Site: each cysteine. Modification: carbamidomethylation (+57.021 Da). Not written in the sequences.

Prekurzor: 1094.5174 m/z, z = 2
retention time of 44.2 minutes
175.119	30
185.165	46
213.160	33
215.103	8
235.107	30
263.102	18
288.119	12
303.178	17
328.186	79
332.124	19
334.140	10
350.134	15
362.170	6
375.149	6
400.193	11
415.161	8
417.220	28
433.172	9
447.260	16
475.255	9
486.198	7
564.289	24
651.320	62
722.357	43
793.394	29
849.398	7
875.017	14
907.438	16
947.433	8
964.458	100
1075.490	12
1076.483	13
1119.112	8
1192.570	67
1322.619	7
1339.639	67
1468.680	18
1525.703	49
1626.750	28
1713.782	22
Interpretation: LVDFSTGEFVEGNAASFNQR
Estimated confidence: 99%
Formula: C96H142N26O33; Calculated mass: 2187.0233 Da; Mass error: -1.4 ppm; Share of listed intensity explained: 96%; Bonds covered: 17 of 19; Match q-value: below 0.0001; Source protein: Na(+)-translocating NADH-quinone reductase subunit C (nqrC, B6EIC5); Species: Aliivibrio salmonicida
Fragment matches: 175.119 y1, 185.165 a2, 213.160 b2, 215.103 VD internal, 235.107 FS internal, 263.102 DF internal, 288.119 TGE internal, 303.178 y2, 328.186 b3, 332.124 DFS-H2O internal, 334.140 GEF internal, 350.134 DFS internal, 362.170 VDF internal, 375.149 STGE internal, 400.193 y3-NH3, 417.220 y3, 447.260 a4, 475.255 b4, 564.289 y4, 651.320 y5, 722.357 y6, 793.394 y7, 849.398 b8, 907.438 y8, 947.433 y9-NH3, 964.458 y9, 1075.490 y10-H2O, 1076.483 y10-NH3, 1192.570 y11, 1322.619 y12-NH3, 1339.639 y12, 1468.680 y13, 1525.703 y14, 1626.750 y15, 1713.782 y16

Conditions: Species of origin: Aliivibrio salmonicida LFI1238. Conditions of this sample: strain: LFI1238; medium: minimal medium with 1% beta-chitin as sole carbon source; time: mid-exponential phase. The protease used was trypsin. These are HCD spectra acquired on Q Exactive.